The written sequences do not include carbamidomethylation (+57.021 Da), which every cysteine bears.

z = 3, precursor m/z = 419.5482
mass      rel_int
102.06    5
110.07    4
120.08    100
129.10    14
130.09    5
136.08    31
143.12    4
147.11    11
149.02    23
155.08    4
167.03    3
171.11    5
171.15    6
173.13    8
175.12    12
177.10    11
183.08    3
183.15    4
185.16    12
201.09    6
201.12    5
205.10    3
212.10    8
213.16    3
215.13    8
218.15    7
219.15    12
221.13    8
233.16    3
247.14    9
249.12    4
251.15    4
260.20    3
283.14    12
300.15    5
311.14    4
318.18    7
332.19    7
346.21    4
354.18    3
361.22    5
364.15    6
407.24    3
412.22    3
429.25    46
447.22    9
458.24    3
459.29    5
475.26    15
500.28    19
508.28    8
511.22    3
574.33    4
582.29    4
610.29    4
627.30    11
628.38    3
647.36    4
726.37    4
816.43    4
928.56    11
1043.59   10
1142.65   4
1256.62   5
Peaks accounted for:
m/z 147.11: y1
m/z 218.15: y2
m/z 332.19: y3
m/z 429.25: y4
m/z 215.13: y4²⁺
m/z 500.28: y5
m/z 647.36: y6
m/z 247.14: b2
m/z 318.18: b3
m/z 447.22: b4
m/z 610.29: b5
m/z 129.10: y1-H2O
m/z 130.09: y1-NH3
m/z 201.12: y2-NH3
m/z 412.22: y4-NH3
m/z 219.15: a2
m/z 582.29: a5
m/z 143.12: internal-VA-CO
m/z 171.11: internal-VA
m/z 183.08: internal-AE-H2O
m/z 201.09: internal-AE
m/z 212.10: internal-PN
m/z 283.14: internal-APN
m/z 311.14: internal-YF
m/z 354.18: internal-APNA
m/z 364.15: internal-AEY
m/z 511.22: internal-AEYF
m/z 102.06: immonium E
m/z 120.08: immonium F
m/z 136.08: immonium Y
Best candidate: FVAEYFAPNAK 0.99
Modified residues: none
Formula: C61H85N13O16
Calculated mass: 1255.6237 Da
Error: -0.8 ppm
Bonds covered: 9 of 10
Order taken from the database: F1-V2

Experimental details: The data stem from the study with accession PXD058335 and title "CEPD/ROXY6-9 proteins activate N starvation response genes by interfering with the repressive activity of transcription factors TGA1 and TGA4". Species of origin: Arabidopsis thaliana. Sample conditions: strain: Col-0; material: root; treatment: biotin 150 µM, 1 h; extract: streptavidin pull-down of biotinylated proteins. Proteins were proteolysed with trypsin. The spectra were recorded on Q Exactive HF. Note that fragments of known charge are reported as if singly charged.